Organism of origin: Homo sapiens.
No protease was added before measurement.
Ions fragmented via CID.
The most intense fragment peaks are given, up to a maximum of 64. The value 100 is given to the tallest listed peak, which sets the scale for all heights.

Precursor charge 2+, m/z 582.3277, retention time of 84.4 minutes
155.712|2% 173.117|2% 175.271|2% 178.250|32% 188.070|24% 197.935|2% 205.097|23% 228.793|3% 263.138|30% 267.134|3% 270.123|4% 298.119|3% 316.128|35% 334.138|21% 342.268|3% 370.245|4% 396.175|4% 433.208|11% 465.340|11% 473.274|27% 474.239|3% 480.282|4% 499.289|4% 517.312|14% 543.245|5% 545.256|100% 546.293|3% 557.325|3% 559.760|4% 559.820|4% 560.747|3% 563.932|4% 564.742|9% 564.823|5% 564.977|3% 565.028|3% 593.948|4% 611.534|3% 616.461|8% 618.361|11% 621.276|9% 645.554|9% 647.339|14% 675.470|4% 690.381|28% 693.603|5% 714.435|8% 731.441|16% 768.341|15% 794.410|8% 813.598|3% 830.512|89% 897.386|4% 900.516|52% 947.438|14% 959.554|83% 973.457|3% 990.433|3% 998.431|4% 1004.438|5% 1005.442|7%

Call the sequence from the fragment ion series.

Precursor at m/z 582.3277 and 2+, hence neutral mass 1162.641 Da.

y series, C-terminal residue first, counted from water plus a proton (19.018):
y1 205.097: +186.079 = W
y2 334.138: +129.041 = E
y3 433.208: +99.070 = V
y4 546.293: +113.085 = L/I
y5 647.339: +101.046 = T
y6 794.410: +147.071 = F
Interval from the last y ion to the full peptide (MH+): 369.24 = an unresolved gap

The b series goes from the N-terminus, and its starting value is a proton (1.007):
b? 370.245: +369.238 = an unresolved gap
b? 517.312: +147.067 = F
b? 618.361: +101.049 = T
b? 731.441: +113.080 = L/I
b? 830.512: +99.071 = V
b? 959.554: +129.042 = E
Delta (MH+ - H2O - last b): 186.08 = W

That gives <gap 369.238>FTLVEW; these steps do not settle the rest. Read L as L or I.

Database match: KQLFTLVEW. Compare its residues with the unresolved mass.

369.238: KQL, 369.238 by calculation
Whole peptide: calculated 1162.639 Da, measured 1162.641.

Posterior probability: 99%
Annotation:
m/z 205.097: y1
m/z 334.138: y2
m/z 433.208: y3
m/z 546.293: y4
m/z 647.339: y5
m/z 794.410: y6
m/z 370.245: b3
m/z 517.312: b4
m/z 618.361: b5
m/z 731.441: b6
m/z 830.512: b7
m/z 959.554: b8
m/z 480.282: b8 2+
m/z 316.128: y2-H2O